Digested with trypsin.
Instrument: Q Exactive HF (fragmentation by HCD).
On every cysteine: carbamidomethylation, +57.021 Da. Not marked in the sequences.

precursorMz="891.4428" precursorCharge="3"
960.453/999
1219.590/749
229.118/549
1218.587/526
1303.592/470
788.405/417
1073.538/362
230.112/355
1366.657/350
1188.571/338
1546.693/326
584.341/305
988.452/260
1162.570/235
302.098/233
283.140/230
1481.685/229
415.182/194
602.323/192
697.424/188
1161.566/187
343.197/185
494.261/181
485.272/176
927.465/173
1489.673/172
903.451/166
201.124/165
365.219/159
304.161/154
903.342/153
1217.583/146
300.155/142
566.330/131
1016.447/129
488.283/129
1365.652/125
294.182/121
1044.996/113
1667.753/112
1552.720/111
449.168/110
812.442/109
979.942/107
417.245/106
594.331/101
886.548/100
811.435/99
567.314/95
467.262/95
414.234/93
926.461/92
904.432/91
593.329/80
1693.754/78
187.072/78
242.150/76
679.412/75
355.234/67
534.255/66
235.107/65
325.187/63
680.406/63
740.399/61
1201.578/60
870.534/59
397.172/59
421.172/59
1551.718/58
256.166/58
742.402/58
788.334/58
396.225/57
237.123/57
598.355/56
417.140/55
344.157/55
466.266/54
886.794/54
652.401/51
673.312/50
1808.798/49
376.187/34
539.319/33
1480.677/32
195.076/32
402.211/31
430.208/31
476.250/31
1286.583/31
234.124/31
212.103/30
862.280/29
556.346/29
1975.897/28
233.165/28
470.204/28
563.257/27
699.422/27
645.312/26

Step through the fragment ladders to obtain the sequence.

The uncharged mass of the precursor at m/z 891.4428 (3+) is 2671.307 Da.

Reading from the C-terminal end, the y series starts at water plus a proton (19.018):
y2 304.161: +285.143 = possibly E + R, or V + W (order not shown)
y3 417.245: +113.084 = L/I
y4 488.283: +71.038 = A
y5 602.323: +114.040 = N
y6 788.405: +186.082 = W
y8 960.453: +172.048 = possibly D + G (order not shown)
y9 1073.538: +113.085 = L/I
y10 1188.571: +115.033 = D
y11 1303.592: +115.021 = D
y12 1489.673: +186.081 = W
y13 1546.693: +57.020 = G
y14 1693.754: +147.061 = F
y(n) 1975.897: +282.143 = a gap of unknown composition
Whole peptide (MH+) minus the last y ion: 696.42 = a gap of unknown composition

b-ion ladder, read starting at the N-terminus, from a single proton (1.007):
b2 230.112: +229.105 = possibly Q + T (order not shown)
b3 343.197: +113.085 = L/I
b4 414.234: +71.037 = A
b5 485.272: +71.038 = A
b6 584.341: +99.069 = V
b7 697.424: +113.083 = L/I

That gives {229.105}LAAVL{282.143}FGWDDL{172.048}WNAL{285.143}; these steps do not settle the rest. Leu and Ile weigh the same, so both are written L.

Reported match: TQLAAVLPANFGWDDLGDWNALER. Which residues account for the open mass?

229.105: TQ, 229.106 by calculation
282.143: PAN, 282.133 by calculation
172.048: GD, 172.048 by calculation
285.143: ER, 285.144 by calculation
Total: 2671.303 Da calculated, 2671.307 Da from the precursor.

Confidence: high, 99%
Ions assigned:
m/z 304.161: y2
m/z 417.245: y3
m/z 488.283: y4
m/z 602.323: y5
m/z 788.405: y6
m/z 960.453: y8
m/z 1073.538: y9
m/z 1188.571: y10
m/z 1303.592: y11
m/z 1489.673: y12
m/z 1546.693: y13
m/z 1693.754: y14
m/z 1975.897: y17
m/z 988.452: y17^2
m/z 1044.996: y18^2
m/z 230.112: b2
m/z 343.197: b3
m/z 414.234: b4
m/z 485.272: b5
m/z 584.341: b6
m/z 697.424: b7
m/z 979.942: y17-NH3^2
m/z 212.103: b2-H2O
m/z 325.187: b3-H2O
m/z 396.225: b4-H2O
m/z 467.262: b5-H2O
m/z 566.330: b6-H2O
m/z 567.314: b6-NH3
m/z 679.412: b7-H2O
m/z 556.346: a6
m/z 201.124: int. DL-CO
m/z 229.118: int. DL
m/z 242.150: int. QL
m/z 256.166: int. LAA
m/z 283.140: int. PAN
m/z 355.234: int. LAAV
m/z 417.140: int. WDD
m/z 430.208: int. PANF
m/z 673.312: int. PANFGW